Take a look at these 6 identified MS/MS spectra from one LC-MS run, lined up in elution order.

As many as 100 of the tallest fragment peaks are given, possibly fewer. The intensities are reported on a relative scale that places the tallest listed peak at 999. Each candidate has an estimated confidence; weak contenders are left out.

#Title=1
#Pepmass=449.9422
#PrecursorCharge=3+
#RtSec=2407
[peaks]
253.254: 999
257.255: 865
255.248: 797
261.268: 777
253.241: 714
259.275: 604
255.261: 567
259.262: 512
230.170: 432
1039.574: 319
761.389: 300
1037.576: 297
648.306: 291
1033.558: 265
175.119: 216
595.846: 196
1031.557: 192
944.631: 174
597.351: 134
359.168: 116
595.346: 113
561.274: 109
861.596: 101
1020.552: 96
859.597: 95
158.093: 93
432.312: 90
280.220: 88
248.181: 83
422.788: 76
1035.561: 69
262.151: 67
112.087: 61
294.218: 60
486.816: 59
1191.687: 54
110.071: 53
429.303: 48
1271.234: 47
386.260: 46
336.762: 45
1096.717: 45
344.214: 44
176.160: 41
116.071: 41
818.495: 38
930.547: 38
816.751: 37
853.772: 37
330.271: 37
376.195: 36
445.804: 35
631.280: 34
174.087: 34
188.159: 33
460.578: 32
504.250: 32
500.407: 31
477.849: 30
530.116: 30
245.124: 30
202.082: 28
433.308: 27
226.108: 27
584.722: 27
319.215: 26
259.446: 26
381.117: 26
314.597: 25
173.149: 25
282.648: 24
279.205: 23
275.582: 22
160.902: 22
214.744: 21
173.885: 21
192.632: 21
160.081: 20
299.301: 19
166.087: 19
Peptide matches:
* (tmt)-K(tmt)ISGQNSR (90%)
PTMs: a TMT 6/10/11-plex tag on the N-terminus and a TMT 6/10/11-plex tag on K1 | Molecular formula: C51[13C]8H104N16[15N]2O17
Explained peaks: tag ion (230.17); y7 (761.39); y6 (648.31); y1 (175.12); y3-NH3 (359.17); y5 (561.27); y1-NH3 (158.09); b4^2 (422.79); y2 (262.15); Imm-R-NH3 (112.09); b1^2 (294.22); b5^2 (486.82); y3 (376.20); y6-NH3 (631.28); y4 (504.25); y2-NH3 (245.12)

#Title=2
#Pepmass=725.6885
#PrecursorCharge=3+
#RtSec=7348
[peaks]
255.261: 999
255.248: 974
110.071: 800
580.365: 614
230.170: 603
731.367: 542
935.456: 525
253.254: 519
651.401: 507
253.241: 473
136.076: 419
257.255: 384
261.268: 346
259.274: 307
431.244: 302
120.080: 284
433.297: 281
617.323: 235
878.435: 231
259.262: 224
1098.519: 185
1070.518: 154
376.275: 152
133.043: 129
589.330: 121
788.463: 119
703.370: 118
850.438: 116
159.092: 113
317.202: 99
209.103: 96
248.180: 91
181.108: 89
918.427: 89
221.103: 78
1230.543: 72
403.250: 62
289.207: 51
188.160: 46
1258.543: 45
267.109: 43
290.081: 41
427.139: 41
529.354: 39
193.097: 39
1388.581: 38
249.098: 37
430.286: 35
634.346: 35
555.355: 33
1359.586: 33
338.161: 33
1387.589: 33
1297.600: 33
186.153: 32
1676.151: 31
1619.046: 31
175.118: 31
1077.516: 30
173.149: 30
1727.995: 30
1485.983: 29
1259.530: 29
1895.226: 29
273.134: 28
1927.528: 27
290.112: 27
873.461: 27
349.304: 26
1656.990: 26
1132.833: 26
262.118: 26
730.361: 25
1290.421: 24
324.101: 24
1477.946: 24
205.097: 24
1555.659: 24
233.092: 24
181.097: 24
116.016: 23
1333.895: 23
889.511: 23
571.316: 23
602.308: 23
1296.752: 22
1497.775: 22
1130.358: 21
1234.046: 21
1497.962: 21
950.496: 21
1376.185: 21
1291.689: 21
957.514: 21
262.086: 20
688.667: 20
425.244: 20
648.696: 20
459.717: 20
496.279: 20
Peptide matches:
* (tmt)-SNWNFGYC(cam)EHAFGK(tmt) (99%)
PTMs: a TMT 6/10/11-plex tag on the N-terminus, carbamidomethylation on C8 and a TMT 6/10/11-plex tag on K14 | Molecular formula: C94[13C]8H141N23[15N]2O26S | Species: Mytilus galloprovincialis
Explained peaks: Imm-H (110.07); y3 (580.37); tag ion (230.17); b4 (731.37); b6 (935.46); y4 (651.40); Imm-Y (136.08); b2 (431.24); Imm-F (120.08); y2 (433.30); b3 (617.32); b5 (878.44); b7 (1098.52); a7 (1070.52); y1 (376.28); Imm-C(cam) (133.04); a3 (589.33); y5 (788.46); a4 (703.37); a5 (850.44); Imm-W (159.09); b1 (317.20); int(HA) (209.10); int(HA-CO) (181.11); b6-NH3 (918.43); a2 (403.25); a1 (289.21); b8 (1258.54); int(EH) (267.11); int(C(cam)E) (290.08); int(C(cam)EH) (427.14); b9 M+1 (1388.58); int(EH-H2O) (249.10); b9 (1387.59); int(NF) (262.12); int(YC(cam)) (324.10); int(FG) (205.10); int(C(cam)E-CO) (262.09)

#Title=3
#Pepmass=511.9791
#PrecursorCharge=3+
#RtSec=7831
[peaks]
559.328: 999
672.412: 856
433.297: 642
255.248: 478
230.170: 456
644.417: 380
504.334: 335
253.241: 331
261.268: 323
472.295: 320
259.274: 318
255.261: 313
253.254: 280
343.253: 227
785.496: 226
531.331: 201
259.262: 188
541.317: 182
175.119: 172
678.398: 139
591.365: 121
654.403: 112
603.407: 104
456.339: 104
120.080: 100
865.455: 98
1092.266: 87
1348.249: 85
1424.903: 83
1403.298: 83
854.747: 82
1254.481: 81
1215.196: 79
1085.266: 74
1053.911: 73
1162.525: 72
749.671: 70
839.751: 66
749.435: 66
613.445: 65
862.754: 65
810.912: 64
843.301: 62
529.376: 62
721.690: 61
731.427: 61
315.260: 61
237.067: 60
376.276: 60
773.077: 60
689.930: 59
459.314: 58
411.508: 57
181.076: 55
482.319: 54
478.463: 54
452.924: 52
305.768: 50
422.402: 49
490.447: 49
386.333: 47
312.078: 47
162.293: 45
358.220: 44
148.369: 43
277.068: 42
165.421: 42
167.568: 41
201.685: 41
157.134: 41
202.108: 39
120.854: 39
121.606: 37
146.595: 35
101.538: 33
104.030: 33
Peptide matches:
* (tmt)-LESIIASSAGK(tmt) (99%)
PTMs: a TMT 6/10/11-plex tag on the N-terminus and a TMT 6/10/11-plex tag on K11 | Molecular formula: C62[13C]8H122N14[15N]2O21
Explained peaks: b3 (559.33); b4 (672.41); y2 (433.30); tag ion (230.17); a4 (644.42); y3 (504.33); b2 (472.30); b1 (343.25); b5 (785.50); a3 (531.33); b3-H2O (541.32); y5 (678.40); y4 (591.37); b4-H2O (654.40); y6 (749.44); y6-H2O (731.43); a1 (315.26); y1 (376.28)

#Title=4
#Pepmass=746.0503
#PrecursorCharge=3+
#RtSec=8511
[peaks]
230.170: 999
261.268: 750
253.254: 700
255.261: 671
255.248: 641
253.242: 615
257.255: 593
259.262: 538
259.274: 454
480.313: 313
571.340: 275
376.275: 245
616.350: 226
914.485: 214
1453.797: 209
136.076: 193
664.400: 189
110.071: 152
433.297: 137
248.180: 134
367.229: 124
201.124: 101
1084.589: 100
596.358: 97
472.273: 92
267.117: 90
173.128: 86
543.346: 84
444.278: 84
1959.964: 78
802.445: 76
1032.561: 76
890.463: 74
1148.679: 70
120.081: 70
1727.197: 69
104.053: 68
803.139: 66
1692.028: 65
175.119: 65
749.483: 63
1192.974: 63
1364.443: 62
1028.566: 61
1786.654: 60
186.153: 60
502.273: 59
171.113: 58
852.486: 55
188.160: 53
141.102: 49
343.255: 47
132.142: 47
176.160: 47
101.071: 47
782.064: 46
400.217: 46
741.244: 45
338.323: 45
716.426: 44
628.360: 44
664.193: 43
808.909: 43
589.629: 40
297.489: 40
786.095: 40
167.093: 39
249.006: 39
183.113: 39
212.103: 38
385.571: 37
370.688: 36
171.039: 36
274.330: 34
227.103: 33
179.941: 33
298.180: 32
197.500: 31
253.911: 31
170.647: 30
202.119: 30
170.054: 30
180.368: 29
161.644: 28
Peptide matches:
* (tmt)-GNAVGQTGLGMMYMYGK(tmt) (90%)
PTMs: a TMT 6/10/11-plex tag on the N-terminus and a TMT 6/10/11-plex tag on K17 | Molecular formula: C92[13C]8H160N22[15N]2O27S3 | Species: Mytilus galloprovincialis
Explained peaks: tag ion (230.17); b4 (571.34); y1 (376.28); b8 (914.49); Imm-Y (136.08); y2 (433.30); b10 (1084.59); y3 (596.36); b3 (472.27); a4 (543.35); a3 (444.28); y5 (890.46); Imm-M (104.05); Imm-Q (101.07); b5 (628.36)

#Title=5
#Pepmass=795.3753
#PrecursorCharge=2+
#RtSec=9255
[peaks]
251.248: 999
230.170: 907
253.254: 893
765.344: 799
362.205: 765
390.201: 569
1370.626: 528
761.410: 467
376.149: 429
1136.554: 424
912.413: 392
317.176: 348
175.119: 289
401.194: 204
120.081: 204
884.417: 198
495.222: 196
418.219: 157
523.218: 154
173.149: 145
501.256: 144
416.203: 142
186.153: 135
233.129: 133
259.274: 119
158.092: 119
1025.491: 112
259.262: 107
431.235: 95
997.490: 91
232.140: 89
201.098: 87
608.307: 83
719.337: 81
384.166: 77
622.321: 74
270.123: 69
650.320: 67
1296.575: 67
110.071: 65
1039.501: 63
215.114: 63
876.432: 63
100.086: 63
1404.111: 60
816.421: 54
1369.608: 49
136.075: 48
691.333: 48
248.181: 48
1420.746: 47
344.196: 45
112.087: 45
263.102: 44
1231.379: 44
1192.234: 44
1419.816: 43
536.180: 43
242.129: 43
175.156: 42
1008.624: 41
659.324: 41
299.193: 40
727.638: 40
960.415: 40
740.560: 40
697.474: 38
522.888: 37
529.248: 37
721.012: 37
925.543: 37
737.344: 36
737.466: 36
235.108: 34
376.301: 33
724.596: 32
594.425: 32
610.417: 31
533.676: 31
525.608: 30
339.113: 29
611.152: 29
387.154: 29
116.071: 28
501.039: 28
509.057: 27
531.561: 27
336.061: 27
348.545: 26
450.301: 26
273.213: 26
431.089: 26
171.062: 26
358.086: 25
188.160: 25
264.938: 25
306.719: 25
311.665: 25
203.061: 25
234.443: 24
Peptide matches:
* (tmt)-C(cam)PYDFLM(ox)WGR (99%)
PTMs: a TMT 6/10/11-plex tag on the N-terminus, carbamidomethylation on C1 and oxidation on M7 | Molecular formula: C70[13C]4H105N16[15N]O18S2 | Species: Mytilus galloprovincialis
Explained peaks: tag ion (230.17); b4 (765.34); a1 (362.21); b1 (390.20); y6-CH4SO (761.41); int(PYD) (376.15); y9-CH4SO (1136.55); b5 (912.41); y1 (175.12); y3-NH3 (401.19); Imm-F (120.08); a5 (884.42); y3 (418.22); int(PYDF) (523.22); y4-CH4SO (501.26); y1-NH3 (158.09); b6 (1025.49); y2 (232.14); a3 (622.32); b3 (650.32); y8-CH4SO (1039.50); y2-NH3 (215.11); y7-CH4SO (876.43); Imm-Y (136.08); Imm-R-NH3 (112.09); a4 (737.34)

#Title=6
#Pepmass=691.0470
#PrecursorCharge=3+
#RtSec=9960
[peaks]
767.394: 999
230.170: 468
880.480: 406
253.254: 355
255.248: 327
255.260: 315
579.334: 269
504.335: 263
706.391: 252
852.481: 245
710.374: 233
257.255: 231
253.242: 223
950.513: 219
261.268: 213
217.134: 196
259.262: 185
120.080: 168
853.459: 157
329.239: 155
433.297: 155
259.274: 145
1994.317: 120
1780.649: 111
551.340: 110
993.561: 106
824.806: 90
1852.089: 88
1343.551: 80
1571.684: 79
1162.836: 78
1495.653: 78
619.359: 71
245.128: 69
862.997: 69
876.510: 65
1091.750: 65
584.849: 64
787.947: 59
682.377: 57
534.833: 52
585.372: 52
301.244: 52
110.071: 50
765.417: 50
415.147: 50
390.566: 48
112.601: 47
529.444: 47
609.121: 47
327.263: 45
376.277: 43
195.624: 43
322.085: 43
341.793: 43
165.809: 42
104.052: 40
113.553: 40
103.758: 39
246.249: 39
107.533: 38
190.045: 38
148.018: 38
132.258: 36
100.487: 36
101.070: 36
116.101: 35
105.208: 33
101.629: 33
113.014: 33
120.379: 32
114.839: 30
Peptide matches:
* (tmt)-VSYMGILQPFSDAGK(tmt) (99%)
PTMs: a TMT 6/10/11-plex tag on the N-terminus and a TMT 6/10/11-plex tag on K15 | Molecular formula: C89[13C]8H153N19[15N]2O26S
Explained peaks: b5 (767.39); tag ion (230.17); b6 (880.48); b3 (579.33); y3 (504.34); y5 (706.39); a6 (852.48); b4 (710.37); y7 (950.51); int(PF-CO) (217.13); Imm-F (120.08); y6 (853.46); b1 (329.24); y2 (433.30); a3 (551.34); b7 (993.56); y4 (619.36); int(PF) (245.13); a4 (682.38); a1 (301.24); y1 (376.28); Imm-M (104.05); Imm-Q (101.07)

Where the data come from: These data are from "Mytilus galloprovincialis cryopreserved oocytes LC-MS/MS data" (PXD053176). The sample derives from Mytilus galloprovincialis. The enzyme used for digestion was trypsin. Acquisition was done on LTQ Orbitrap Elite.